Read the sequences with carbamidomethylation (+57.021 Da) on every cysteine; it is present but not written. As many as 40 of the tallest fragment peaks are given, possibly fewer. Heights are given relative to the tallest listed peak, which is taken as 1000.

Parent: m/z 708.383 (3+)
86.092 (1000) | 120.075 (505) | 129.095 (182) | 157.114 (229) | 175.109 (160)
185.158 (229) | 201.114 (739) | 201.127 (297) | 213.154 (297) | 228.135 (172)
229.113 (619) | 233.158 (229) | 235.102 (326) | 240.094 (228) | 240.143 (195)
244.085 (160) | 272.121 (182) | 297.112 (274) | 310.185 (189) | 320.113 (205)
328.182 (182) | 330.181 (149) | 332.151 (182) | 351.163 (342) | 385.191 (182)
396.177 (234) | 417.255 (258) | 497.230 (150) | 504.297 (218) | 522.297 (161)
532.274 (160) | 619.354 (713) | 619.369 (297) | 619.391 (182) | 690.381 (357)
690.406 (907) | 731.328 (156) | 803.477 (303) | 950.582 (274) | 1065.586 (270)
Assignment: DIVFGIEQGVDFIAPSFIR (good, 90%)
PTMs: none
Calculated monoisotopic mass: 2122.1099 Da
Explained intensity: 25%
Backbone bonds with an ion: 7 of 18
Protein's organism: Bacillus subtilis
Neutral mass: 2122.127 Da
Order not shown by the fragments: D1-V3, F4-G5, I6-V10, D11-F12, S16-R19
Peak labels: y4+ = 522.297, y5+ +P = 619.354, y5++ = 310.185, y6+ +A = 690.381, y7+ +I = 803.477, y9+ +DF = 1065.586, b3+ +DIV = 328.182, b5+ +FG = 532.274, y4-H2O+ = 504.297, a2+ = 201.127, int. GVD = 272.121

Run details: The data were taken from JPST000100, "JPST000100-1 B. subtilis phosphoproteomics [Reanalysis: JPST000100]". The sample analysed here came from Bacillus subtilis. Sample conditions: extract: phosphopeptide enrichment. The protein sample was treated with trypsin for digestion. Measured on TripleTOF 5600.